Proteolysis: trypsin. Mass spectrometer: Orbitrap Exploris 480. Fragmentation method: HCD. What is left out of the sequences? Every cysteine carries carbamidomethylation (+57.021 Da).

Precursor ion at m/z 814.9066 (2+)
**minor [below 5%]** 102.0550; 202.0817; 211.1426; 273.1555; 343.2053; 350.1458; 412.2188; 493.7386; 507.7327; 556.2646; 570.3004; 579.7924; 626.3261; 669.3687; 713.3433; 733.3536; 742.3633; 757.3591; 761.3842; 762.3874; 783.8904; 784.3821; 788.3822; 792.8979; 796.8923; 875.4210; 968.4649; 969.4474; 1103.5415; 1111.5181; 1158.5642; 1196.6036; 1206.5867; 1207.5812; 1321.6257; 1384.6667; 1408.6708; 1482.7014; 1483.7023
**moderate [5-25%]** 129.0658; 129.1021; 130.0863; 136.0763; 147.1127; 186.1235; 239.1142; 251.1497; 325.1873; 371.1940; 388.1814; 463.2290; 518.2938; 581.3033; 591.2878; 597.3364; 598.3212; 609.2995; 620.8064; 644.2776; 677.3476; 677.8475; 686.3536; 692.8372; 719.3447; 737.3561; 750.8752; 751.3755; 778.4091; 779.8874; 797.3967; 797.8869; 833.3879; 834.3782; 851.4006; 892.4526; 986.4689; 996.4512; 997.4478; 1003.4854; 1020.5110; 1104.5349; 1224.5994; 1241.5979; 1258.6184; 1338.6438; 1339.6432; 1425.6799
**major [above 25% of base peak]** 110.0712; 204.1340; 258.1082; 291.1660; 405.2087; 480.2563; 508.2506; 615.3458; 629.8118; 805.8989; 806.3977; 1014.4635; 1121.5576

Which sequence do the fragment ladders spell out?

The precursor ion (m/z 814.9066, charge 2+) has a neutral mass of 1627.799 Da.

Stepping through the y ions from the C-terminus, beginning from water plus a proton (19.018):
y1 147.1127: +128.0949 = K
y2 204.1340: +57.0213 = G
y3 291.1660: +87.0320 = S
y4 405.2087: +114.0427 = N
y5 518.2938: +113.0851 = L/I
y6 615.3458: +97.0520 = P
y7 778.4091: +163.0633 = Y
y8 892.4526: +114.0435 = N
y9 1020.5110: +128.0584 = Q
y10 1121.5576: +101.0466 = T
y11 1258.6184: +137.0608 = H
Last y ion to MH+: 370.19 = a stretch that the mass alone does not identify

b ions read from the N-terminal end; the starting point is a proton (1.007):
b ion 129.0658: +128.0585 = perhaps Q, or A + G (order unknown)
b ion 258.1082: +129.0424 = E
b ion 371.1940: +113.0858 = L/I
b ion 508.2506: +137.0566 = H
b ion 609.2995: +101.0489 = T
b ion 737.3561: +128.0566 = Q
b ion 851.4006: +114.0445 = N
b ion 1014.4635: +163.0629 = Y
b ion 1111.5181: +97.0546 = P
b ion 1224.5994: +113.0813 = L/I
b ion 1338.6438: +114.0444 = N
b ion 1425.6799: +87.0361 = S
b ion 1482.7014: +57.0215 = G
Delta (MH+ - H2O - last b): 128.09 = K

Reading, N- to C-terminus: <128.0585>ELHTQNYPLNSGK (unresolved stretches are given as masses). Any L could be I.

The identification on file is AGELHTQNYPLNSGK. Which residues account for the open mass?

128.0585 = AG (calculated 128.059)
Total: 1627.795 Da calculated, 1627.799 Da from the precursor.

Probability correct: 0.99
Peaks accounted for:
| m/z | ion |
|---|---|
| 147.1127 | y_1 |
| 204.1340 | y_2 |
| 291.1660 | y_3 |
| 405.2087 | y_4 |
| 518.2938 | y_5 |
| 615.3458 | y_6 |
| 778.4091 | y_7 |
| 892.4526 | y_8 |
| 1020.5110 | y_9 |
| 1121.5576 | y_10 |
| 1258.6184 | y_11 |
| 629.8118 | y_11^2 |
| 686.3536 | y_12^2 |
| 750.8752 | y_13^2 |
| 129.0658 | b_2 |
| 258.1082 | b_3 |
| 371.1940 | b_4 |
| 508.2506 | b_5 |
| 609.2995 | b_6 |
| 737.3561 | b_7 |
| 851.4006 | b_8 |
| 1014.4635 | b_9 |
| 507.7327 | b_9^2 |
| 1111.5181 | b_10 |
| 556.2646 | b_10^2 |
| 1224.5994 | b_11 |
| 1338.6438 | b_12 |
| 1425.6799 | b_13 |
| 713.3433 | b_13^2 |
| 1482.7014 | b_14 |
| 129.1021 | y_1-18 |
| 130.0863 | y_1-17 |
| 186.1235 | y_2-18 |
| 273.1555 | y_3-18 |
| 388.1814 | y_4-17 |
| 597.3364 | y_6-18 |
| 598.3212 | y_6-17 |
| 761.3842 | y_7-17 |
| 875.4210 | y_8-17 |
| 1003.4854 | y_9-17 |
| 1103.5415 | y_10-18 |
| 1104.5349 | y_10-17 |
| 1241.5979 | y_11-17 |
| 620.8064 | y_11-18^2 |
| 677.3476 | y_12-18^2 |
| 677.8475 | y_12-17^2 |
| 742.3633 | y_13-17^2 |
| 591.2878 | b_6-18 |
| 719.3447 | b_7-18 |
| 833.3879 | b_8-18 |
| 834.3782 | b_8-17 |
| 996.4512 | b_9-18 |
| 1206.5867 | b_11-18 |
| 1207.5812 | b_11-17 |
| 1321.6257 | b_12-17 |
| 480.2563 | a_5 |
| 581.3033 | a_6 |
| 986.4689 | a_9 |
| 1196.6036 | a_11 |
| 805.8989 | parent-18^2 |
| 806.3977 | parent-17^2 |
| 202.0817 | internal NS |
| 211.1426 | internal PL |
| 239.1142 | internal HT |
| 251.1497 | internal LH |
| 325.1873 | internal PLN |
| 412.2188 | internal PLNS |
| 102.0550 | E immonium |
| 110.0712 | H immonium |
| 136.0763 | Y immonium |
| 751.3755 | y_13^2 13C |
| 997.4478 | b_9-18 13C |
| 1339.6432 | b_12 13C |
| 1483.7023 | b_14 13C |